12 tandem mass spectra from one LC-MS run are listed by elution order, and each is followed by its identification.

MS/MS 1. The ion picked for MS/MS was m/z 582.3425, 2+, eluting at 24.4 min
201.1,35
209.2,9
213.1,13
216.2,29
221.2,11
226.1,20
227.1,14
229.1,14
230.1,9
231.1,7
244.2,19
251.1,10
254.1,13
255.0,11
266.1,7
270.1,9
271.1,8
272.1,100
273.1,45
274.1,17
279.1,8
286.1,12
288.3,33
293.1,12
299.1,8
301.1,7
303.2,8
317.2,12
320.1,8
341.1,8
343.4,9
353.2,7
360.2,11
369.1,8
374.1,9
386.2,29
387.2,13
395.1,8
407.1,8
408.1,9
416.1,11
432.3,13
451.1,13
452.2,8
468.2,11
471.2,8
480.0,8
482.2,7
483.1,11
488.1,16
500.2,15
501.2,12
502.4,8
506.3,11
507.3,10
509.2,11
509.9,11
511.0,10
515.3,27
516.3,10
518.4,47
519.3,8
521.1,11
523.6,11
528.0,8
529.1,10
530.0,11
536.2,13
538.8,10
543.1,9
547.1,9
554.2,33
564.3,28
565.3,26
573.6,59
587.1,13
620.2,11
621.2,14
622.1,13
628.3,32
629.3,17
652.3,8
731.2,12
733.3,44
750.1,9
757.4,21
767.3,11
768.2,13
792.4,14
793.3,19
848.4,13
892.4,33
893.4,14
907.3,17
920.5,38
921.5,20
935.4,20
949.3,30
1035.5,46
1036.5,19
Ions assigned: 303.2 -> y2 +RK, 416.1 -> y3 +L, 515.3 -> y4 +V, 628.3 -> y5 +I, 757.4 -> y6 +E, 920.5 -> y7 +Y, 1035.5 -> y8 +D, 518.4 -> y8²⁺, 244.2 -> b2 +KD, 407.1 -> b3 +Y, 536.2 -> b4 +E, 286.1 -> y2-NH3, 226.1 -> b2-H2O, 573.6 -> prec-H2O²⁺, 516.3 -> y4 isotope, 629.3 -> y5 isotope, 921.5 -> y7 isotope, 1036.5 -> y8 isotope
Putative peptide: KDYEIVLRK
Match confidence: high
Other possibilities: -
Mods: none
Calculated monoisotopic mass: 1162.6710 Da
Protein's organism: Bacillus subtilis
Stretches of unproven order: R8-K9

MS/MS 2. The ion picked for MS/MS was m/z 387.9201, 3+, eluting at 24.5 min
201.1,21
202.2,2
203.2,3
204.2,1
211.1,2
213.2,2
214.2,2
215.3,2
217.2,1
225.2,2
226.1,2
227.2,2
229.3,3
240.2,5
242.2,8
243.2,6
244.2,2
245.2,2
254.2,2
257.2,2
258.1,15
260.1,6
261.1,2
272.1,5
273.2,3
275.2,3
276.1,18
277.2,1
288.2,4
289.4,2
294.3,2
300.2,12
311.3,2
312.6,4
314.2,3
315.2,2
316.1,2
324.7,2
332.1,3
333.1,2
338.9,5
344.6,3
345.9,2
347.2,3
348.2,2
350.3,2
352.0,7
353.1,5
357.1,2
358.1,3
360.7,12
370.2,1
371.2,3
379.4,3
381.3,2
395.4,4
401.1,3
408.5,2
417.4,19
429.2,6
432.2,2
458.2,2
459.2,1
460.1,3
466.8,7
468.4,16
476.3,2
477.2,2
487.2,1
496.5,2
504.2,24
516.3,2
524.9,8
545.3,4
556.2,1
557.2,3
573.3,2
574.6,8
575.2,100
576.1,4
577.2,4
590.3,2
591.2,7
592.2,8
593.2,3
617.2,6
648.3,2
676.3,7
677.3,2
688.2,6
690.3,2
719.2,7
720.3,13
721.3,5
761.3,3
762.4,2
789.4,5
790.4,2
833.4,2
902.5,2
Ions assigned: 260.1 -> y2 +LK, 545.3 -> y5 +SVV, 468.4 -> y8²⁺ +HRP, 227.2 -> b2 +II, 902.5 -> b8, 242.2 -> y2-H2O, 300.2 -> b5-H2O²⁺
Putative peptide: IIHRPSVVLK
Match confidence: fairly high
Other possibilities: -
Mods: none
Calculated monoisotopic mass: 1160.7394 Da
Protein's organism: Bacillus subtilis
Stretches of unproven order: H3-P5, S6-V8, L9-K10

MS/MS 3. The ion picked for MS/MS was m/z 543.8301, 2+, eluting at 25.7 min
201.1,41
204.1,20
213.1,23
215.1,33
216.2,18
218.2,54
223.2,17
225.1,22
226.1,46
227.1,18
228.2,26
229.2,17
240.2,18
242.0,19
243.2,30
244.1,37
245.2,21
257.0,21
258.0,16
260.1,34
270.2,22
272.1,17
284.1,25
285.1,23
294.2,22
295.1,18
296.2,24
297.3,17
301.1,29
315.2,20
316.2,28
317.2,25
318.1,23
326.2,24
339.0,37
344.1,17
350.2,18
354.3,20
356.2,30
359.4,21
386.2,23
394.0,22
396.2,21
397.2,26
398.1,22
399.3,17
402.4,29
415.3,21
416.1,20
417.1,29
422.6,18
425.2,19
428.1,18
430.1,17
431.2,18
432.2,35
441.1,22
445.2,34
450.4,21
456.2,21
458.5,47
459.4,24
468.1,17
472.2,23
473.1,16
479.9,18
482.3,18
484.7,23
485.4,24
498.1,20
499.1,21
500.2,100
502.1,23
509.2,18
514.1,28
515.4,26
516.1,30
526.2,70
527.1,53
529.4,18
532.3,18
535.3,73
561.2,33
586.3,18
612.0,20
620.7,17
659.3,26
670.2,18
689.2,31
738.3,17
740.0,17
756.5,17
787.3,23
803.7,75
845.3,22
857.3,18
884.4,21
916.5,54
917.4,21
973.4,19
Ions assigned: 218.2 -> y2 +AK, 432.2 -> y4 +TI, 561.2 -> y5 +E, 689.2 -> y6 +K, 916.5 -> y8 +LN, 284.1 -> b3 +GLL, 398.1 -> b4 +N, 526.2 -> b5 +K, 509.2 -> b5-NH3, 917.4 -> y8 isotope
Putative peptide: GLLNKETIAK
Match confidence: high
Other possibilities: -
Mods: none
Calculated monoisotopic mass: 1085.6445 Da
Protein's organism: Bacillus subtilis
Stretches of unproven order: G1-L2, T7-I8, A9-K10

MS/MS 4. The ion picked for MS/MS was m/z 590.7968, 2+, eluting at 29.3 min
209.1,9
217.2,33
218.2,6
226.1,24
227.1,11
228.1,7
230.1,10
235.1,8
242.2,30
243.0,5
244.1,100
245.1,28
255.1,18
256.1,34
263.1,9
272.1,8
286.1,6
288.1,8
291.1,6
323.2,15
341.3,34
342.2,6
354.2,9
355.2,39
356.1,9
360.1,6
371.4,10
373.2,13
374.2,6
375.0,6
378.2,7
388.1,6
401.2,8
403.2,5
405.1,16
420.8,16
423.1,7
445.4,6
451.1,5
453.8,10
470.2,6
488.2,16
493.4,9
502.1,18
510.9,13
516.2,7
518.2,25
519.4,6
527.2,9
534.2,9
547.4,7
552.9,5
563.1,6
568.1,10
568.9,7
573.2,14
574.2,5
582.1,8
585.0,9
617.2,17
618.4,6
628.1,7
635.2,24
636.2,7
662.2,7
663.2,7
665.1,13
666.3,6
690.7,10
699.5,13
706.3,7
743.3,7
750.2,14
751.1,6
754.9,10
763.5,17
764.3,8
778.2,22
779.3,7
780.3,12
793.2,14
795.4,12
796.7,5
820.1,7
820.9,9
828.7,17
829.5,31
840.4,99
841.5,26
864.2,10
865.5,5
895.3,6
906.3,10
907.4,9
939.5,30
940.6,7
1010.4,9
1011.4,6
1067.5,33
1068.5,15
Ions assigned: 291.1 -> y3 +GSK, 405.1 -> y4 +N, 518.2 -> y5 +L, 617.2 -> y6 +V, 780.3 -> y7 +Y, 895.3 -> y8 +D, 1010.4 -> y9 +D, 1067.5 -> y10 +G, 534.2 -> y10²⁺, 286.1 -> b3 +IGD, 401.2 -> b4 +D, 663.2 -> b6 +YV, 388.1 -> y4-NH3, 519.4 -> y5 isotope, 618.4 -> y6 isotope, 1011.4 -> y9 isotope, 1068.5 -> y10 isotope
Putative peptide: IGDDYVLNGSK
Match confidence: fairly high
Other possibilities: -
Mods: none
Calculated monoisotopic mass: 1179.5772 Da
Protein's organism: Bacillus subtilis
Stretches of unproven order: G9-K11

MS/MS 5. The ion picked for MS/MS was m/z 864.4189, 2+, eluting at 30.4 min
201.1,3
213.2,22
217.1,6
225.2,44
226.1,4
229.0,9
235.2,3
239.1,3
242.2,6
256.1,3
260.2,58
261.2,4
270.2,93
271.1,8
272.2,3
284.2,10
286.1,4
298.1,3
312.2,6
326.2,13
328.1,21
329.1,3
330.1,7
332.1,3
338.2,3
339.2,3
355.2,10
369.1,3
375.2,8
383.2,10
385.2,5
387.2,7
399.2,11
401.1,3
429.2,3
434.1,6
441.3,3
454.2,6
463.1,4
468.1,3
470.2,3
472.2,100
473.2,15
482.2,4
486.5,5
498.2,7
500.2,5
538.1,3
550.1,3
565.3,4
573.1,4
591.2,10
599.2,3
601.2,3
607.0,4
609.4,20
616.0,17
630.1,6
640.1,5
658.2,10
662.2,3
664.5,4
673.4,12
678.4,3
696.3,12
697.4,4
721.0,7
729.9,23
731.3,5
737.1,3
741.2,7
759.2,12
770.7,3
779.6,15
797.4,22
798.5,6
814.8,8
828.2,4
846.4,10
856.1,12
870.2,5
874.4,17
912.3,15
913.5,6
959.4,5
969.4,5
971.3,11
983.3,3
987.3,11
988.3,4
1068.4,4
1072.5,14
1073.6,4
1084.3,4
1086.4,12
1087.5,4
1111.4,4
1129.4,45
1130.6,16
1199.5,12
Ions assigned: 260.2 -> y2 +LK, 375.2 -> y3 +D, 472.2 -> y4 +P, 609.4 -> y5 +H, 696.3 -> y6 +S, 797.4 -> y7 +T, 912.3 -> y8 +D, 1072.5 -> y9 +C[Carbamidomethyl], 1129.4 -> y10 +G, 616.0 -> y11²⁺ +T, 673.4 -> y12²⁺ +D, 729.9 -> y13²⁺ +L, 779.6 -> y14²⁺ +V, 814.8 -> y15²⁺ +A, 270.2 -> b3 +VAV, 383.2 -> b4 +L, 498.2 -> b5 +D, 599.2 -> b6 +T, 454.2 -> y4-H2O, 591.2 -> y5-H2O, 678.4 -> y6-H2O, 1111.4 -> y10-H2O, 355.2 -> a4, 470.2 -> a5, 473.2 -> y4 isotope, 697.4 -> y6 isotope, 1073.6 -> y9 isotope, 1130.6 -> y10 isotope
Putative peptide: VAVLDTGC[Carbamidomethyl]DTSHPDLK
Match confidence: high
Other possibilities: -
Mods: carbamidomethylation on C8
Calculated monoisotopic mass: 1726.8196 Da
Protein's organism: Bacillus subtilis
Stretches of unproven order: L15-K16

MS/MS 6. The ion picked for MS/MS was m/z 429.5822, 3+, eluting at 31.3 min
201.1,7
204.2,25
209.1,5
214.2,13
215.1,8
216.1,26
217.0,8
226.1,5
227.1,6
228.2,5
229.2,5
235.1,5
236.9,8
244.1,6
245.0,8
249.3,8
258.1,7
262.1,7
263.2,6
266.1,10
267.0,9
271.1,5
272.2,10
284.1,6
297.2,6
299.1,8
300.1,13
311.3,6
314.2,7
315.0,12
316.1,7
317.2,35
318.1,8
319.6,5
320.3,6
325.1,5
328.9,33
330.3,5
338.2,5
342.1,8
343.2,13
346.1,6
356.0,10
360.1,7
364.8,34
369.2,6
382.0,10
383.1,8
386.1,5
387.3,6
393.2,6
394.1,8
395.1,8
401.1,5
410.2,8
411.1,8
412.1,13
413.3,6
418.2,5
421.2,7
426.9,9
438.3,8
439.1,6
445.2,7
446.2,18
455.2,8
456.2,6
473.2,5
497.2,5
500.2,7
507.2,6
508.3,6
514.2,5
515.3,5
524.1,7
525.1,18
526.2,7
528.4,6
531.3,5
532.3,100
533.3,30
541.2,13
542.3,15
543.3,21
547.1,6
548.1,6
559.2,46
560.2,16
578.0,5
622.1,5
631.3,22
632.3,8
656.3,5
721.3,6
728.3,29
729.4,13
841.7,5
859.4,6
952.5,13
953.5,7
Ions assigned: 446.2 -> y4, 559.2 -> y5 +L, 394.1 -> y7²⁺ +ID, 299.1 -> b3 +KAV, 500.2 -> b5 +NS, 728.3 -> b7 +ID, 364.8 -> b7²⁺, 541.2 -> y5-H2O, 542.3 -> y5-NH3, 328.9 -> y6-H2O²⁺, 412.1 -> b8-H2O²⁺, 560.2 -> y5 isotope, 729.4 -> b7 isotope
Putative peptide: KAVNSIDLDIAK
Match confidence: fairly high
Other possibilities: -
Mods: none
Calculated monoisotopic mass: 1285.7242 Da
Protein's organism: Bacillus subtilis
Stretches of unproven order: K1-V3, N4-S5, I6-D7, D9-K12

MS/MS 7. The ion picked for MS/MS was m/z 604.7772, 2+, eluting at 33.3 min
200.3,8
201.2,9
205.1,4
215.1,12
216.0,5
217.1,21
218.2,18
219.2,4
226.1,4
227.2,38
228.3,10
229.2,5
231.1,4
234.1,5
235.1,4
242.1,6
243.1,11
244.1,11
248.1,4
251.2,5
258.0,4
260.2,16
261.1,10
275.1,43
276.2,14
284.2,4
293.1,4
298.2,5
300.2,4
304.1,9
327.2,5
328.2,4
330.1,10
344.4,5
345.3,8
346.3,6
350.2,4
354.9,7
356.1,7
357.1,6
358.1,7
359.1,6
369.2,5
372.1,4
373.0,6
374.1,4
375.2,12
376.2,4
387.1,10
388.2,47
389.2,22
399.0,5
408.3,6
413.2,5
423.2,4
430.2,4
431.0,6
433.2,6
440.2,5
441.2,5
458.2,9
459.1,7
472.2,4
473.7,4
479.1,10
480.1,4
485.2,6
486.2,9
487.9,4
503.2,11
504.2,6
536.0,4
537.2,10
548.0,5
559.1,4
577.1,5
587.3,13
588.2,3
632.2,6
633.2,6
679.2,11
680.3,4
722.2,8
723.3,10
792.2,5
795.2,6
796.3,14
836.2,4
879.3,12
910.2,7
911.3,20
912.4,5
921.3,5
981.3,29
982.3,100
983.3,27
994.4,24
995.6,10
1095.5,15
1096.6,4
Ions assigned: 304.1 -> y2 +ER, 433.2 -> y3 +E, 679.2 -> y5 +MD, 792.2 -> y6 +I, 879.3 -> y7 +S, 994.4 -> y8 +D, 215.1 -> b2 +TL, 330.1 -> b3 +D, 680.3 -> y5 isotope, 995.6 -> y8 isotope
Putative peptide: TLDSIMDEER
Match confidence: fairly high
Other possibilities: -
Mods: none
Calculated monoisotopic mass: 1207.5391 Da
Protein's organism: Bacillus subtilis
Stretches of unproven order: T1-L2, M6-D7, E9-R10

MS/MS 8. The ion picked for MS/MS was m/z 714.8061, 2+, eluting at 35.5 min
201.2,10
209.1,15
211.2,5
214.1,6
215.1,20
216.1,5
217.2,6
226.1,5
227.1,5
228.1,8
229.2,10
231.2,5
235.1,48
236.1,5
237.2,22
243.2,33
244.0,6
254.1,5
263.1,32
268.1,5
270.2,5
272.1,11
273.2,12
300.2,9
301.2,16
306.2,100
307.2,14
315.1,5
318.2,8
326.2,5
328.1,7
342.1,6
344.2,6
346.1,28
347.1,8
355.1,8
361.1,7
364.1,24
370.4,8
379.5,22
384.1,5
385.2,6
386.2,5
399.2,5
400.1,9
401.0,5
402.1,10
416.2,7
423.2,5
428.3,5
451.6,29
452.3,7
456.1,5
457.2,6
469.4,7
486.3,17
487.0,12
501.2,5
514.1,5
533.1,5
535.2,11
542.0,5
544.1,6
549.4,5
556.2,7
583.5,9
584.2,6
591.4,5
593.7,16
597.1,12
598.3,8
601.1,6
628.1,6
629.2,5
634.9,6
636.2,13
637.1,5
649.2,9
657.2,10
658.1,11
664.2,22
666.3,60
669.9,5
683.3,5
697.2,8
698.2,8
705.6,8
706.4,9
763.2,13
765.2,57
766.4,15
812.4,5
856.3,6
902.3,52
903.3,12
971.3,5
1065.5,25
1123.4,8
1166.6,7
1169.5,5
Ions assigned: 306.2 -> y2 +MR, 535.2 -> y4 +ND, 666.3 -> y5 +M, 765.2 -> y6 +V, 902.3 -> y7 +H, 451.6 -> y7²⁺, 1065.5 -> y8 +Y, 1166.6 -> y9 +T, 657.2 -> y10²⁺ +F, 263.1 -> b2 +DF, 364.1 -> b3 +T, 664.2 -> b5 +YH, 763.2 -> b6 +V, 1123.4 -> b9 +MND, 649.2 -> y5-NH3, 346.1 -> b3-H2O, 235.1 -> a2, 766.4 -> y6 isotope, 903.3 -> y7 isotope
Putative peptide: DFTYHVMNDMR
Match confidence: high
Other possibilities: -
Mods: none
Calculated monoisotopic mass: 1427.5962 Da
Protein's organism: Bacillus subtilis
Stretches of unproven order: N8-D9, M10-R11

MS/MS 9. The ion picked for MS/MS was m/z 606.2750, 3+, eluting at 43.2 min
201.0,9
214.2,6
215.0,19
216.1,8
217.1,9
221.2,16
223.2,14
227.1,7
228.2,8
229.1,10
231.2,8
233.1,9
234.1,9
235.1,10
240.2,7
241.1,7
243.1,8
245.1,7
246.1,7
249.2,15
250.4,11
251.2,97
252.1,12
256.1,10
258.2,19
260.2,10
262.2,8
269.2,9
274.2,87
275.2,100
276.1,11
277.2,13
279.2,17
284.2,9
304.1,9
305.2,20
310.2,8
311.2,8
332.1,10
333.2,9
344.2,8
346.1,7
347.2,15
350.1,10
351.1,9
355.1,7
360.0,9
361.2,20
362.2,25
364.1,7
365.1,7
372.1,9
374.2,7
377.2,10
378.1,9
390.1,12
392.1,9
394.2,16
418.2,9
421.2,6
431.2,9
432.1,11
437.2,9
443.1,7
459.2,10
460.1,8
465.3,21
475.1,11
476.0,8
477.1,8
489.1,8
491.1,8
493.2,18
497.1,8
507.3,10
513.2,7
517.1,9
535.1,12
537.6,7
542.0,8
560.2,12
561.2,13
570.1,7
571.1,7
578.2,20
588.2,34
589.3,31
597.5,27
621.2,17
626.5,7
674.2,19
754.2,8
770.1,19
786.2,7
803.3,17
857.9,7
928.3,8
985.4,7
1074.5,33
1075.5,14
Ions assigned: 275.2 -> y2 +QK, 374.2 -> y3 +V, 489.1 -> y4 +D, 245.1 -> y4²⁺, 560.2 -> y5 +A, 674.2 -> y6 +N, 803.3 -> y7 +E, 260.2 -> b2 +QM, 347.2 -> b3 +S, 754.2 -> b6 +YDE, 243.1 -> b2-NH3
Putative peptide: QMSYDEFLENADVQK
Match confidence: high
Other possibilities: -
Mods: none
Calculated monoisotopic mass: 1815.7985 Da
Protein's organism: Bacillus subtilis
Stretches of unproven order: Q1-M2, Y4-E6, F7-L8, Q14-K15

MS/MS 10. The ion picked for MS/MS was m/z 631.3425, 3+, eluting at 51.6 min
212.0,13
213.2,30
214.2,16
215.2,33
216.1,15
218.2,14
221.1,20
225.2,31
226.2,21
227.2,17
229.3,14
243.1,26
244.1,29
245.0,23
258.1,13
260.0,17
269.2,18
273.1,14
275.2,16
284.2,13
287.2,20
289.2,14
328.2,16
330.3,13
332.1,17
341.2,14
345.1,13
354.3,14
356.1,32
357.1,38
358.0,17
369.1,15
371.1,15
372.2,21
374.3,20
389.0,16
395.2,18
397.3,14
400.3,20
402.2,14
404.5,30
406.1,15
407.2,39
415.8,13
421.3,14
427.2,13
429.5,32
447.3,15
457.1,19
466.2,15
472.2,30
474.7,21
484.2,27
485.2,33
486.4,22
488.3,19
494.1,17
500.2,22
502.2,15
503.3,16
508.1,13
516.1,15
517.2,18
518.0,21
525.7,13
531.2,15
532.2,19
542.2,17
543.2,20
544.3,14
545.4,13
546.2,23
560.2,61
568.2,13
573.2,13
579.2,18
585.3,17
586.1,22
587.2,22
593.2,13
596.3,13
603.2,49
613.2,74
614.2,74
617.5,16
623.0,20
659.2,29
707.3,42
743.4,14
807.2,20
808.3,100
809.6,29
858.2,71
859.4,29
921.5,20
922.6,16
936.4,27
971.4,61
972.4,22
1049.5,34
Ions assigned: 402.2 -> y4, 503.3 -> y5 +T, 707.3 -> y7 +FG, 808.3 -> y8 +T, 921.5 -> y9 +I, 617.5 -> y12²⁺ +AQI, 659.2 -> b6, 330.3 -> b6²⁺, 858.2 -> b8 +AQ, 429.5 -> b8²⁺, 971.4 -> b9 +I, 593.2 -> b11²⁺ +IT, 543.2 -> y6-NH3 or b10²⁺, 560.2 -> b5 or y6, 859.4 -> b8 isotope, 972.4 -> b9 isotope
Putative peptide: YGAMHVAQIITFGTLAAK
Match confidence: high
Other possibilities: -
Mods: none
Calculated monoisotopic mass: 1891.0026 Da
Protein's organism: Bacillus subtilis
Stretches of unproven order: Y1-V6, A7-Q8, F12-G13, L15-K18

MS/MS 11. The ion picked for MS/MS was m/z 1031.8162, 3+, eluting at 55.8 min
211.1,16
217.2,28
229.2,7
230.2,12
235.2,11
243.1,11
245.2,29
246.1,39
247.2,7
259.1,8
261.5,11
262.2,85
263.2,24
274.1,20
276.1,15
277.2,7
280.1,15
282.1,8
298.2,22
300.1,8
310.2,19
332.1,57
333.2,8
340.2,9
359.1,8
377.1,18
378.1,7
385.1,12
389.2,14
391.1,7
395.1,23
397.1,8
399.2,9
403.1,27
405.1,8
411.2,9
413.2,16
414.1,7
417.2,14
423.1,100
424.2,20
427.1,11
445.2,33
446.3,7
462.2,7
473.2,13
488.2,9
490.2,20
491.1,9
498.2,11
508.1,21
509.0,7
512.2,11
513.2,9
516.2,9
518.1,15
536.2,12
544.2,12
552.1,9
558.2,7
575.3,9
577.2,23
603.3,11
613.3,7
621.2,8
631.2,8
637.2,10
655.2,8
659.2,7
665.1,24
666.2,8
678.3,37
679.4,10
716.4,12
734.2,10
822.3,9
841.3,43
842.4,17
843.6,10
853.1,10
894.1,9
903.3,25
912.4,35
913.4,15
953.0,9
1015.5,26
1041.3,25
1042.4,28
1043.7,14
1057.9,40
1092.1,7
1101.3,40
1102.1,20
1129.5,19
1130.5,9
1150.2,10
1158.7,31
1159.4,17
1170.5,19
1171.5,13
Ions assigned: 262.2 -> y2 +SR, 377.1 -> y3 +D, 490.2 -> y4 +L, 577.2 -> y5 +S, 678.3 -> y6 +T, 841.3 -> y7 +Y, 912.4 -> y8 +A, 1041.3 -> y9 +E, 1170.5 -> y10 +E, 659.2 -> y11²⁺ +F, 1057.9 -> y18²⁺, 1101.3 -> y19²⁺ +S, 1158.7 -> y20²⁺ +D, 423.1 -> b3 +FDC[Carbamidomethyl], 536.2 -> b4 +I, 665.1 -> b5 +E, 359.1 -> y3-H2O, 473.2 -> y4-NH3, 405.1 -> b3-H2O, 518.1 -> b4-H2O, 395.1 -> a3, 424.2 -> b3 isotope, 666.2 -> b5 isotope, 679.4 -> y6 isotope, 842.4 -> y7 isotope, 913.4 -> y8 isotope, 1171.5 -> y10 isotope
Putative peptide: FDC[Carbamidomethyl]IEIDSPLVTKEEFEEAYTSLDSR
Match confidence: high
Other possibilities: -
Mods: carbamidomethylation on C3
Calculated monoisotopic mass: 3092.4172 Da
Protein's organism: Bacillus subtilis
Stretches of unproven order: F1-C3, P9-E15, S25-R26

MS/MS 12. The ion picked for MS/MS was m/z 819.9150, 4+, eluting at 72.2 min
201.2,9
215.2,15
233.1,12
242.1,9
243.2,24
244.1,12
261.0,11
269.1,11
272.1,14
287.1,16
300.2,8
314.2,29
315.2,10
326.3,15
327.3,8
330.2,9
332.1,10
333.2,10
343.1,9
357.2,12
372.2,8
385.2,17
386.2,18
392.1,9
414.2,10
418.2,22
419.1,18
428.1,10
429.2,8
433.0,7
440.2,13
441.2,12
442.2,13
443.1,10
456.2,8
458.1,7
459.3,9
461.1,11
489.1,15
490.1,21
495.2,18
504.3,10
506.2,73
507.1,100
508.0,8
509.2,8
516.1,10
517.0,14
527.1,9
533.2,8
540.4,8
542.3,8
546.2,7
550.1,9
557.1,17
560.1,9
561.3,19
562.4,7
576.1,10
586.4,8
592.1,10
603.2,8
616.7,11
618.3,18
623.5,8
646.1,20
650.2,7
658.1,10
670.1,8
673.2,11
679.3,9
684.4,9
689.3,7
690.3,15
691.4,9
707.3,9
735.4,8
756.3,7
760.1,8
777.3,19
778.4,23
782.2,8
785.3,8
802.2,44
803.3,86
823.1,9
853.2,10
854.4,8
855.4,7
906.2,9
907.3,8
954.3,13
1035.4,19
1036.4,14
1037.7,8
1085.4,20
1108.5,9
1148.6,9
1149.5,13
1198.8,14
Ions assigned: 504.3 -> y4, 561.3 -> y5 +G, 690.3 -> y6 +E, 777.3 -> y7 +S, 1035.4 -> y9 +EE, 1148.6 -> y10 +I, 215.2 -> b2 +TL, 458.1 -> b4 +EN, 272.1 -> y2-H2O, 562.4 -> y5 isotope, 691.4 -> y6 isotope, 1036.4 -> y9 isotope
Putative peptide: TLENVLAIYNNPVM[Oxidation]VVGDAVIEESEGITDR
Match confidence: fairly high
Other possibilities: -
Mods: oxidation on M14
Calculated monoisotopic mass: 3275.6231 Da
Protein's organism: Bacillus subtilis
Stretches of unproven order: T1-L2, E3-N4, V5-V20, I27-R30

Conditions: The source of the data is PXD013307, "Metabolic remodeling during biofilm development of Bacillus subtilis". The sample was prepared from Bacillus subtilis subsp. subtilis NCIB 3610 = ATCC 6051 = DSM 10. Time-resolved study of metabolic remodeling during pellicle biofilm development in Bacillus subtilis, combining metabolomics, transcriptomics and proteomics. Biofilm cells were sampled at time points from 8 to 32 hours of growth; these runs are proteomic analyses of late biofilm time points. Experimental condition: strain: NCIB 3610; material: pellicle biofilm cells; time: 32 h. Digestion was done with trypsin. Precursor fragmentation: HCD. Low-resolution MS/MS; allow 0.5 m/z on fragment masses.